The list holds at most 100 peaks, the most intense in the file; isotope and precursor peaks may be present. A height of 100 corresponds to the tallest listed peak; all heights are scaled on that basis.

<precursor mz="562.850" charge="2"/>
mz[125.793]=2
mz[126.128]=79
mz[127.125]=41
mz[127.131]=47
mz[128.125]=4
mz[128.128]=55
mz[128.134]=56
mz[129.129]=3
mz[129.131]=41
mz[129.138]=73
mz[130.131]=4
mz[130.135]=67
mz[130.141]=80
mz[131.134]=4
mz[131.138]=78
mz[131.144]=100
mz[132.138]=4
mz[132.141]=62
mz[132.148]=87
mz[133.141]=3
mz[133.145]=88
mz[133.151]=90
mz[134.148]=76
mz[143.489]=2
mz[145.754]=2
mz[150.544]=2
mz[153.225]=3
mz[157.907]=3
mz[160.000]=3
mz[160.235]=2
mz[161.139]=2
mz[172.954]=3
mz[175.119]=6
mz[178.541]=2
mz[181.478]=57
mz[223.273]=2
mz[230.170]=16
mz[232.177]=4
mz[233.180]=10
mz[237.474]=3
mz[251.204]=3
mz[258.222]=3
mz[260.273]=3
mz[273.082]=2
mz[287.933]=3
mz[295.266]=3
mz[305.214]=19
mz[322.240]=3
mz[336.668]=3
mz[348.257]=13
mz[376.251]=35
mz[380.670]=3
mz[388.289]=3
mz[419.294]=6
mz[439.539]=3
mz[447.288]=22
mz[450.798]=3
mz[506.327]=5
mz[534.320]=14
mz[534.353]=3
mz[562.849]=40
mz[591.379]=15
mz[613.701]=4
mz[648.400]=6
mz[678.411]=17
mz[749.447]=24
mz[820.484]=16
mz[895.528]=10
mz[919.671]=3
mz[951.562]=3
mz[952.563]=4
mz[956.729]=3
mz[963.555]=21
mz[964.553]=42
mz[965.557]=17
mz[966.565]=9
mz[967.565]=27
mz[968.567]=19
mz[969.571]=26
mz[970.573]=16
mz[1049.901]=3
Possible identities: no confident match
Neutral mass: 1123.685 Da

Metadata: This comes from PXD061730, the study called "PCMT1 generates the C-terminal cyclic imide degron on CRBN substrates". Organisms in this study: Homo sapiens and Mus musculus. The sample: run type: fraction series; material: hippocampus; tmt channels: wild type and Crbn knockout mice (4 each); fraction: 10. The peptides result from digestion with trypsin. The fragmentation method was HCD, and the measurements were made on Orbitrap Eclipse.